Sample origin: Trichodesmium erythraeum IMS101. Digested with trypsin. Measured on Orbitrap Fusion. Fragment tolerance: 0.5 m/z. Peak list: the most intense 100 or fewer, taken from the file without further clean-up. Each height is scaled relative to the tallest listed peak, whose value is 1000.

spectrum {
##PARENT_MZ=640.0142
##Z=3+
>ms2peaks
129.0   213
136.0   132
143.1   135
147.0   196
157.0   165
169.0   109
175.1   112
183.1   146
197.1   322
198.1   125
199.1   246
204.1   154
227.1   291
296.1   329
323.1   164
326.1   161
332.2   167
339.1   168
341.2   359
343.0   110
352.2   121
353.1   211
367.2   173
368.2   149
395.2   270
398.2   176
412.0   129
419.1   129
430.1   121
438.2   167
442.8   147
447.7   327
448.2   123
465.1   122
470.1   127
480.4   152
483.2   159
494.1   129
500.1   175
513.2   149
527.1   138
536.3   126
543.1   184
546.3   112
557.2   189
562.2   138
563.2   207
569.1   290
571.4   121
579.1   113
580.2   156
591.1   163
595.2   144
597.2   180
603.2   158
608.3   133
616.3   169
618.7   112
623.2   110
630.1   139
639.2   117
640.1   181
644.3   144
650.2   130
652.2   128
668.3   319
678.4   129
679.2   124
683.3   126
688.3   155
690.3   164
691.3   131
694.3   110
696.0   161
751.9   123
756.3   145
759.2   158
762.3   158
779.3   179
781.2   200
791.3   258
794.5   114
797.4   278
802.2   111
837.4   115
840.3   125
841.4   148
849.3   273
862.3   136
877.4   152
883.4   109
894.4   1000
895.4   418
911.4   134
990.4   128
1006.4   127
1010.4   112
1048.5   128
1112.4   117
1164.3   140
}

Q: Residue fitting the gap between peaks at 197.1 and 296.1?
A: Between the peaks lies a gap of 99.0, matching valine (V), for which the residue mass is 99.1.

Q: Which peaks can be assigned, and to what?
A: 147.0 (y1 +K), 204.1 (y2 +G), 341.2 (y3 +H), 470.1 (y4 +E), 569.1 (y5 +V), 668.3 (y6 +V), 894.4 (y8 +PE), 762.3 (y15++), 197.1 (b2 +VP), 296.1 (b3 +V), 395.2 (b4 +V), 911.4 (b10), 563.2 (b6-H2O), 678.4 (b7-H2O), 169.0 (a2), 797.4 (y7 or b8), 877.4 (y8-NH3 or b18-H2O++), 895.4 (y8 isotope)

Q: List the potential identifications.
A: VPVVVSDTGGLPEVVEHGK (confidence 99%)

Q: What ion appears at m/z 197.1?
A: The ion at m/z 197.1 is b2, corresponding to the first 2 residues (VP), charge 1+.

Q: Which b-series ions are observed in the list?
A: b2, b3, b4 and b10.

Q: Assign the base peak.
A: That's y8 at m/z 894.4, in other words the last 8 residues (PEVVEHGK), charge 1+.